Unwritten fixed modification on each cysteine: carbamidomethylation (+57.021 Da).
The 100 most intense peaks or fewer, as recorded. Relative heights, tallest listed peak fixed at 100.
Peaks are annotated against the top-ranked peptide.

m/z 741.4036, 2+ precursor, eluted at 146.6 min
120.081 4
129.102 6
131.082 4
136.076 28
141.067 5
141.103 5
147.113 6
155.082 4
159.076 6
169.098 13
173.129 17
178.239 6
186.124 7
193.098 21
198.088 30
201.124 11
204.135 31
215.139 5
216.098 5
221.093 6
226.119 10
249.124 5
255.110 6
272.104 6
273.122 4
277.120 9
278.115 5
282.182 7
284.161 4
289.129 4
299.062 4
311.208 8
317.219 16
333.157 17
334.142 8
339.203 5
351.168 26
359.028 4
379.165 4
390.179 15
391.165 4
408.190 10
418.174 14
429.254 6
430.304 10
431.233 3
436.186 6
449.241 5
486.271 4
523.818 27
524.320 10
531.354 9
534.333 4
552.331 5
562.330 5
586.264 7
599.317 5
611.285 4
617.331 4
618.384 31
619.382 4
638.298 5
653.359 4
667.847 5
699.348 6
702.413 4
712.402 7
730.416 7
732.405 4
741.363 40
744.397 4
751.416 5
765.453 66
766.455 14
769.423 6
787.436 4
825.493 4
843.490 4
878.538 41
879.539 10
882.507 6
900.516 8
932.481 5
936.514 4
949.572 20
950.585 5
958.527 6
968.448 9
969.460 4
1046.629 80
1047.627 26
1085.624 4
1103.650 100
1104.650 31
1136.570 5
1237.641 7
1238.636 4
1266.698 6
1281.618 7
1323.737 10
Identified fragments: y1 +K at 147.113; y2 +G at 204.135; y3 +L at 317.219; y4 +L at 430.304; y5 +T at 531.354; y6 +S at 618.384; y7 +F at 765.453; y8 +L at 878.538; y9 +A at 949.572; y10 +P at 1046.629; y10^2 at 523.818; y11 +G at 1103.650; y11^2 at 552.331; y13 +GY at 1323.737; b2 +GT at 159.076; b3 +G at 216.098; b4 +Y at 379.165; b5 +G at 436.186; y1-18 at 129.102; y2-18 at 186.124; b2-18 at 141.067; b3-18 at 198.088; b5-18 at 418.174; b7-18 at 586.264; b8-18 at 699.348; a2 at 131.082; a4 at 351.168; a5 at 408.190; precursor-18^2 at 732.405; internal PA-28 at 141.103; internal GP at 155.082; internal PA at 169.098; internal GY-28 at 193.098; internal TL at 215.139; internal GY at 221.093; internal GPA at 226.119; internal GYG at 278.115; internal PAL at 282.182; internal GPAL at 339.203; internal PALF at 429.254; internal LFST at 449.241; internal PALFST at 617.331; imm F at 120.081; imm Y at 136.076; y10^2 13C at 524.320; y6 13C at 619.382; y7 13C at 766.455; y8 13C at 879.539; y10 13C at 1047.627; y11 13C at 1104.650
Suggested sequence: GTGYGPALFSTLLGK
Estimated probability: 0.99
Monoisotopic mass: 1480.7926 Da
Bonds covered: 13 of 14
Protein: Leucine aminopeptidase 1 (lap-1, P34629)
Precursor neutral mass: 1480.793 Da
Order not shown by the fragments: G1-T2

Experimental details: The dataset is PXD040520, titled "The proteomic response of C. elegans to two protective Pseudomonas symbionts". Organism of origin: Caenorhabditis elegans. The sample: material: whole body; genotype: wild type; treatment: Pseudomonas lurida MYb11; time: 12 h post L4 (young adult); medium: peptone-free medium plates. Cleaved with trypsin. The instrument in this experiment was Orbitrap Fusion Lumos; ions were fragmented by HCD.